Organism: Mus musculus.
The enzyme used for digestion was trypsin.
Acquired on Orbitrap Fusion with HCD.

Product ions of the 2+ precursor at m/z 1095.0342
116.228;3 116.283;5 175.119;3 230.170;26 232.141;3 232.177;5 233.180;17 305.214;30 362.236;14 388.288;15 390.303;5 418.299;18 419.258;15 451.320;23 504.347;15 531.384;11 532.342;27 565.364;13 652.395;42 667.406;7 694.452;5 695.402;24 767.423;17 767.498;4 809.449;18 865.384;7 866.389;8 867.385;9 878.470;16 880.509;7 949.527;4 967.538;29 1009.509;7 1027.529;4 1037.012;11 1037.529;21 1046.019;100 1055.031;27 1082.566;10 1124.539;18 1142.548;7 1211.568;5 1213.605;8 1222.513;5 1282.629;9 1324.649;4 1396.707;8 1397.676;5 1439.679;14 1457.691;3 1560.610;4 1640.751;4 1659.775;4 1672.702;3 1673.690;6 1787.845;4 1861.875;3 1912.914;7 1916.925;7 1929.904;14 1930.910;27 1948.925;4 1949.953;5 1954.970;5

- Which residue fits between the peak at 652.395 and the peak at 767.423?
  The difference is 115.028, which corresponds to aspartate (D), residue mass 115.027.

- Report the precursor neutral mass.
  First m/z − 1.00728, then × 2: 2188.054 Da.

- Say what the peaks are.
  305.21 (intact tag); 362.24 (b1); 419.26 (b2); 451.32 (y1); 504.35 (a3); 532.34 (b3); 565.36 (y2); 652.40 (y3); 667.41 (a4); 695.40 (b4); 767.42 (y4); 809.45 (b5); 878.47 (b6-H3PO4); 880.51 (y5); 949.53 (y6-H2O); 967.54 (y6); 1009.51 (b7-H3PO4); 1082.57 (y7); 1124.54 (b8-H3PO4); 1211.57 (b9-H3PO4); 1213.61 (y8); 1222.51 (b8); 1282.63 (y9-H3PO4); 1324.65 (b10-H3PO4); 1439.68 (b11-H3PO4); 1640.75 (b13-H3PO4)

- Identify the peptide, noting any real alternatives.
  [TMTpro]-GGLYNS[Phospho]MDSLDSNK[TMTpro]
Confidence in the match: confident
Next best: none

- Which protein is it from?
  Disks large-associated protein 2 (Dlgap2, Q8BJ42), residues 662 to 675.

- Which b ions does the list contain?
  b1, b2, b3, b4, b5 and b8.

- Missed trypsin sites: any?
  Missed cleavages: none.